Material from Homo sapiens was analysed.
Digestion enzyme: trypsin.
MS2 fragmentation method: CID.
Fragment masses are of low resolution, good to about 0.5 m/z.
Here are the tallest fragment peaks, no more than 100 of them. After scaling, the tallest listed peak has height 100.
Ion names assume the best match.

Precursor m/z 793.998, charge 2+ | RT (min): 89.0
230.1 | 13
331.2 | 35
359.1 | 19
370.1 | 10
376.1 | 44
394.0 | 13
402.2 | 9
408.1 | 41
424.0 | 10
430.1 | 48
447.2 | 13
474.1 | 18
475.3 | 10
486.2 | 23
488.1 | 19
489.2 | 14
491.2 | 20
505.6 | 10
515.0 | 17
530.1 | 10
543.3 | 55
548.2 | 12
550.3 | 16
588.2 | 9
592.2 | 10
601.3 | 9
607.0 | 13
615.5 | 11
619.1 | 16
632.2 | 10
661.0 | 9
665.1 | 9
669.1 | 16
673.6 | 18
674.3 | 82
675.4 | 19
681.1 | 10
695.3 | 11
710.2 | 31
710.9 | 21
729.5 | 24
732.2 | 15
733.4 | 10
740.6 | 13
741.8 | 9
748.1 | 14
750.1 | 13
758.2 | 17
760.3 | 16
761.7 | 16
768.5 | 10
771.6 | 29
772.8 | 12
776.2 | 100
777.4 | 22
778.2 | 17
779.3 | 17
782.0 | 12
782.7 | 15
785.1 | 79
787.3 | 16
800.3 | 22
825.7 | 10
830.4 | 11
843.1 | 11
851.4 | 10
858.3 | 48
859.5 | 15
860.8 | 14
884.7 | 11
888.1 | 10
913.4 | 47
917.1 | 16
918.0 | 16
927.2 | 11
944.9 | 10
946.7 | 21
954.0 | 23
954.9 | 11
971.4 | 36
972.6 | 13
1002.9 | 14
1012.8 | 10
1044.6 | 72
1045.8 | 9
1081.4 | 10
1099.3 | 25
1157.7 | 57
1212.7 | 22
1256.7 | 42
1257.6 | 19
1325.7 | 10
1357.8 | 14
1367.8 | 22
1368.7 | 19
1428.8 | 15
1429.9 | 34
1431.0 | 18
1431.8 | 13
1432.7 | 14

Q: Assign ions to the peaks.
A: 674.3 -> b4; 785.1 -> precursor-H2O++; 1044.6 -> y9; 1157.7 -> y10; 543.3 -> b3; 858.3 -> b6; 430.1 -> b2; 913.4 -> y8; 1256.7 -> y11; 971.4 -> b7; 331.2 -> b1; 729.5 -> y6; 800.3 -> y7; 1212.7 -> b9; 675.4 -> b4 13C; 1257.6 -> y11 13C; 488.1 -> y4; 787.3 -> b5; 972.6 -> b7 13C; 1325.7 -> b10; 402.2 -> a2; 1045.8 -> y9 13C

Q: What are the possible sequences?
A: [TMT6plex]-TVLMIAIQLLSR - 85%; or [TMT6plex]-TVLMIAIQLISR - 10%
The sequence fits with Ile and with Leu.

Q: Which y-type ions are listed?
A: y4, y6, y7, y8, y9, y10 and y11.

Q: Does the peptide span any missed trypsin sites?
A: Zero.